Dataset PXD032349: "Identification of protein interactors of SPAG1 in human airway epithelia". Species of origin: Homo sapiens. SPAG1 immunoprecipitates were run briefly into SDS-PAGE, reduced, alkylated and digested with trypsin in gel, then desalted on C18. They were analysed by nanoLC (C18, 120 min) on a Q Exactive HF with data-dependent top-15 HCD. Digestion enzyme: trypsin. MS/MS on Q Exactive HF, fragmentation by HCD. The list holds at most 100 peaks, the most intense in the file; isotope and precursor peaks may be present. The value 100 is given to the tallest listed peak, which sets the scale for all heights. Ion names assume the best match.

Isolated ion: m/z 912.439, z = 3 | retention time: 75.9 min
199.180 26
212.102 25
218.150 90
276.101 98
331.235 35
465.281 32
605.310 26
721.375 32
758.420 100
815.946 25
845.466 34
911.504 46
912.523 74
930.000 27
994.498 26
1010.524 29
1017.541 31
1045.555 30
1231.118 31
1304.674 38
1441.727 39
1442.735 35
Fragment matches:
212.102,b2-CH4SO
218.150,y2
276.101,b2
331.235,y3
721.375,y12²⁺
1304.674,y11
1441.727,y12
1442.735,y12 iso1
Possible sequences:
1) M[Oxidation]QM[Oxidation]NTNQLTSIHADLC[Carbamidomethyl]QLC[Carbamidomethyl]LLAK, about even, 60%
Precursor neutral mass: 2734.295 Da